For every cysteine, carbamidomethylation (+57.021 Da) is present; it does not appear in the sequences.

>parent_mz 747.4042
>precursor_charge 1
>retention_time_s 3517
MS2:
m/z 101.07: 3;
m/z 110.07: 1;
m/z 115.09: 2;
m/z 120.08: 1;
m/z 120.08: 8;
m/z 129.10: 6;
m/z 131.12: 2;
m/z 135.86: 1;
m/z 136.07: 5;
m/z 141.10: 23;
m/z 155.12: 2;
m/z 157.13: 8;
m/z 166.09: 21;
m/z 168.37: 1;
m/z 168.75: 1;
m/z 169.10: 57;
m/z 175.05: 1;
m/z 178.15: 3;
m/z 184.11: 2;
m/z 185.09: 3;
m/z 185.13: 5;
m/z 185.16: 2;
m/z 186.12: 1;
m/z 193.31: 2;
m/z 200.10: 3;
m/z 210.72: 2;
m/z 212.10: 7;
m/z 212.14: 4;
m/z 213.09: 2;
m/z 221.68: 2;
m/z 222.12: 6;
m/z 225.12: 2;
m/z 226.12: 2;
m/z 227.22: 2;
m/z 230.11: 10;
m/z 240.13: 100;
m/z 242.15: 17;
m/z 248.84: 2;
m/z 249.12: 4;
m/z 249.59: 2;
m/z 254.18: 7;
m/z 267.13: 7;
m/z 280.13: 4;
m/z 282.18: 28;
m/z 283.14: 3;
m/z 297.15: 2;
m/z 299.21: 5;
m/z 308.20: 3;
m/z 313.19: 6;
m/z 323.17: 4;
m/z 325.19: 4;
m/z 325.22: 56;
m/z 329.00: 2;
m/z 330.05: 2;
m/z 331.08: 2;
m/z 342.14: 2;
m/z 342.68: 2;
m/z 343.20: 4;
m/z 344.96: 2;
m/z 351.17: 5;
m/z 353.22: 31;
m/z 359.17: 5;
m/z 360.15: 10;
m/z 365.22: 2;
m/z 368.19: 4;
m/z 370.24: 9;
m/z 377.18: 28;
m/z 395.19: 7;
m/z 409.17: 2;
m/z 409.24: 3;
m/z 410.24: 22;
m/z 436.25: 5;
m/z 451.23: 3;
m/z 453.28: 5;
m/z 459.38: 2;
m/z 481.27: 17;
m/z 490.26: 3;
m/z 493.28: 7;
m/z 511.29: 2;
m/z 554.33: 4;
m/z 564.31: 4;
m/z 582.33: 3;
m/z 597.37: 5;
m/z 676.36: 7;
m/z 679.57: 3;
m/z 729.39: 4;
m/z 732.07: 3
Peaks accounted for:
240.13 → b3
169.10 → b2
325.22 → a4
353.22 → b4
377.18 → y3-H2O
282.18 → int(PAI)
141.10 → a2
410.24 → int(PAIQ)
166.09 → y1
242.15 → int(IQ)
481.27 → b5
230.11 → int(QT)
120.08 → Imm-F
157.13 → int(AI-CO)
395.19 → y3
267.13 → y2
212.10 → int(QT-H2O)
676.36 → y6
313.19 → int(AIQ)
185.13 → int(AI)
453.28 → a5
564.31 → b6-H2O
729.39 → parent-H2O
325.19 → int(IQT-H2O)
343.20 → int(IQT)
249.12 → y2-H2O
554.33 → a6
212.14 → a3
101.07 → Imm-Q
490.26 → y4-H2O
582.33 → b6
511.29 → int(PAIQT)
Best hit: APAIQTF
How sure: 90%
Mods: none
Molecular formula: C35H54N8O10
Monoisotopic mass: 746.3963 Da
Matched intensity: 75%
Measured neutral mass: 746.397 Da
Residues the ladder does not order: none

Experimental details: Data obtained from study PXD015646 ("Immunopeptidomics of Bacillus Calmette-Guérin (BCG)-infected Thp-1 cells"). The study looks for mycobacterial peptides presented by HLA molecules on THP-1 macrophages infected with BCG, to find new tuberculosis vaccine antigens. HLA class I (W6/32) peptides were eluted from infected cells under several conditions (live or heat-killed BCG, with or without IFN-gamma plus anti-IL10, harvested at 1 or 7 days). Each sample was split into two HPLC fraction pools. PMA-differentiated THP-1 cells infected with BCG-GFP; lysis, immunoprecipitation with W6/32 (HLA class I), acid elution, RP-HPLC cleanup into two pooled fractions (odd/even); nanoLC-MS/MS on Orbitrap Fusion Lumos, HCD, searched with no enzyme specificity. Sample conditions: organism: Homo sapiens infected with Mycobacterium bovis BCG; strain: THP-1; material: macrophage-like cells (PMA-differentiated); treatment: infection with BCG-GFP; extract: HLA class I-bound peptides (W6/32 immunoprecipitation); fraction: pooled odd HPLC fractions. The analysis was done without digesting the sample with a protease. Instrument of acquisition: Orbitrap Fusion Lumos.